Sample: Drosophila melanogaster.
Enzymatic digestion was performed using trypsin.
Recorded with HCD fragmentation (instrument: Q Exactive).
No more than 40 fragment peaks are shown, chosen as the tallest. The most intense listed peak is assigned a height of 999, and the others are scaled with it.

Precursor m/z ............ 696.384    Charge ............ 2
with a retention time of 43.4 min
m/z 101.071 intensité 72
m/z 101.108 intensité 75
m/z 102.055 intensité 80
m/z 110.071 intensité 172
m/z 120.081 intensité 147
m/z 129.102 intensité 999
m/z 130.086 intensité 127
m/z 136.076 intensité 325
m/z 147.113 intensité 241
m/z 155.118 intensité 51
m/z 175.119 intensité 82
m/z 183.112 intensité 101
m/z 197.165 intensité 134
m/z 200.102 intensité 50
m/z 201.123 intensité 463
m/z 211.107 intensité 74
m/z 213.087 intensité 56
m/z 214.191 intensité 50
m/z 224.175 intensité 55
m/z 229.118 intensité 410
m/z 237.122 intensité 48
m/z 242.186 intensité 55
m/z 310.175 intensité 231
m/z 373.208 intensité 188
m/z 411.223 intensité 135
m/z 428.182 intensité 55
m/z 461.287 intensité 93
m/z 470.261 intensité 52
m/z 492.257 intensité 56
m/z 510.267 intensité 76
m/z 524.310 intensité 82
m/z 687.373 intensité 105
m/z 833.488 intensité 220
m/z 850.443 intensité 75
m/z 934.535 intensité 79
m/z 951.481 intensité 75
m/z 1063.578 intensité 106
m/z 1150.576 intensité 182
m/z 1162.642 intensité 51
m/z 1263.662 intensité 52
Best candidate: KIAQTYYLTYK (secure, 99%)
Chemical formula: C67H102N14O18; Monoisotopic mass: 1390.7497 Da; Share of listed intensity explained: 50%; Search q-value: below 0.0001; Protein's organism: Drosophila melanogaster; Measured neutral mass: 1390.753 Da
Assigned peaks: 101.071 immonium Q; 101.108 a1+; 129.102 y1-H2O+; 130.086 y1-NH3+; 136.076 immonium Y; 147.113 y1+; 214.191 a2+; 224.175 b2-H2O+; 242.186 b2+; 310.175 y2+; 411.223 y3+; 428.182 internal TYY; 524.310 y4+; 687.373 y5+; 951.481 y7+; 1150.576 y9+; 1263.662 y10+